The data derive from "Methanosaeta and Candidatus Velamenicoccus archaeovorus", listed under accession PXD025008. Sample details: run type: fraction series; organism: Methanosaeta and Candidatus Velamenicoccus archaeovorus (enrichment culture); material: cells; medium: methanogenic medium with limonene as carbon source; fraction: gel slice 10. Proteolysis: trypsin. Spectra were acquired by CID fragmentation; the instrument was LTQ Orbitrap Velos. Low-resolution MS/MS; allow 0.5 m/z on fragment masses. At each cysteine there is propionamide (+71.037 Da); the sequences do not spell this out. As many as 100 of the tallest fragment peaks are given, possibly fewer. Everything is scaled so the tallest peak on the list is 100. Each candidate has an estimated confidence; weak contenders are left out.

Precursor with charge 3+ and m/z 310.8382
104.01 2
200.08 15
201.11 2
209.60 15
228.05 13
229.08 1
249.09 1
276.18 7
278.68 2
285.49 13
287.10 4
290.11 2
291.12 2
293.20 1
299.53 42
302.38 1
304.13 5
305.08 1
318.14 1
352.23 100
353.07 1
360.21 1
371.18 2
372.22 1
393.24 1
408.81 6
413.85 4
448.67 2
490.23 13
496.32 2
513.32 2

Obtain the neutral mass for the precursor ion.
By the relation M = (m/z − 1.00728) × 3, M is 929.493 Da.

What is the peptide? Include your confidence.
NIGLDDKR [95%]

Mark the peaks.
200.08 is a2 or b4++; 209.60 is y3++; 228.05 is b2; 285.49 is b3 or y2-H2O; 352.23 is y6++; 408.81 is y7++; 513.32 is b5

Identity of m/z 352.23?
Ion: y6++. m/z: 352.23. Corresponds to the last 6 residues (GLDDKR), charge 2+.

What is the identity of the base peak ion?
Assignment for m/z 352.23: y6++, i.e. the last 6 residues (GLDDKR), charge 2+.

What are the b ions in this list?
b2 and b5.